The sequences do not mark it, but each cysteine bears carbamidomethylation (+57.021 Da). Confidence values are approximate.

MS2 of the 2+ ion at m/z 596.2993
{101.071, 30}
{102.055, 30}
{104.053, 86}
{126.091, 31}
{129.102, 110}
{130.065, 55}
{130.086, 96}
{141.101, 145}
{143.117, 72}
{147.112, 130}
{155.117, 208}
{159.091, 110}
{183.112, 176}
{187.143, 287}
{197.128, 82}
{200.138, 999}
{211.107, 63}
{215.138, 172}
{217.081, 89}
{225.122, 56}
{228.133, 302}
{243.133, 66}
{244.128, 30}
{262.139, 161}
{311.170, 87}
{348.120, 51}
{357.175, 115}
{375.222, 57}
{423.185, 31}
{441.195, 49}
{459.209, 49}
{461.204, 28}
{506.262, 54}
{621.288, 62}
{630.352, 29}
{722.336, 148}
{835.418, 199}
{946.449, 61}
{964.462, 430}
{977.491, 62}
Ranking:
- NIEITDMIDK, probability 99%
PTMs: none | Calculated mass: 1190.5853 Da | Intensity explained: 79% | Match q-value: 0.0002 | Taxon: Brugia malayi
Labelled peaks:
imm E: 102.06
imm M: 104.05
y(1)-18: 129.10
y(1)-17: 130.09
y(1): 147.11
internal IT-28: 187.14
internal IT-18: 197.13
a(2): 200.14
b(2)-17: 211.11
internal IT: 215.14
internal TD: 217.08
internal IE-18: 225.12
b(2): 228.13
internal IE: 243.13
y(2)-18: 244.13
y(2): 262.14
internal TDM: 348.12
b(3): 357.18
y(3): 375.22
internal EITD: 459.21
internal ITDM: 461.20
y(4): 506.26
y(5): 621.29
y(6): 722.34
y(7): 835.42
y(8)-18: 946.45
y(8): 964.46

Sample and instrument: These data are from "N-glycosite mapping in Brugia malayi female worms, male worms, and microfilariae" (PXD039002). Taxonomy: Brugia malayi. Digested with trypsin. Spectra were recorded on Q Exactive using HCD fragmentation.